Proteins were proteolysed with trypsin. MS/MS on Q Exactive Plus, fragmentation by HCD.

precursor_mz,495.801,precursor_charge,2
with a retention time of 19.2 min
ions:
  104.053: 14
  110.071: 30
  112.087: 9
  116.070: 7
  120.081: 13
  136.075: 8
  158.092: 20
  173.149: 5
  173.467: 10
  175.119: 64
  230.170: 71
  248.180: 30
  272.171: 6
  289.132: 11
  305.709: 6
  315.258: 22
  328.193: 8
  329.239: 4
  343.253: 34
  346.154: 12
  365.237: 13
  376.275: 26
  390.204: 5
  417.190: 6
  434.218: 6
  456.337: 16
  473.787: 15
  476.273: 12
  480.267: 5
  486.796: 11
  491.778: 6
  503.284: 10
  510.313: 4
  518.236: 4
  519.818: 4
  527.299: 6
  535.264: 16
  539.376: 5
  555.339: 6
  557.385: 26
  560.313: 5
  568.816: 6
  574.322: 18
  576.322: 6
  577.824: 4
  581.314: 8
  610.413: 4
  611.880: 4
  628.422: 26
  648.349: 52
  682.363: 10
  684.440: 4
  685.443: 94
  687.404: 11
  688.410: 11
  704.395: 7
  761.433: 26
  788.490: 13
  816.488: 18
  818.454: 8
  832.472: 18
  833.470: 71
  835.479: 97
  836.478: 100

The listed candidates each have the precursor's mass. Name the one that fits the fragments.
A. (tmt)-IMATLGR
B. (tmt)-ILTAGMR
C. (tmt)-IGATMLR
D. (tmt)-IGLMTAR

Answer: B ((tmt)-ILTAGMR). b and y ions matched to peaks: 4 for A, 10 for B, 4 for C and 4 for D.

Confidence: very high
Assigned peaks: {"imm(M)": 104.053, "imm(R-17)": 112.087, "y1-17": 158.092, "y1": 175.119, "tag ion": 230.170, "y2-17": 289.132, "a1": 315.258, "b1": 343.253, "y3-17": 346.154, "y4-17": 417.190, "y4": 434.218, "b2": 456.337, "prec-18^2": 486.796, "y5-17": 518.236, "y5": 535.264, "b3-18": 539.376, "b3": 557.385, "b4-18": 610.413, "b4": 628.422, "y6": 648.349, "b5": 685.443, "a6": 788.490, "b6": 816.488}
Looks chimeric with: (tmt)-C(cam)IALLTTAHPR (3+, m/z 494.62): y2 272.171, y4 480.267, b2 503.284, b3 574.322, y5 581.314, y6 682.363, b4 687.404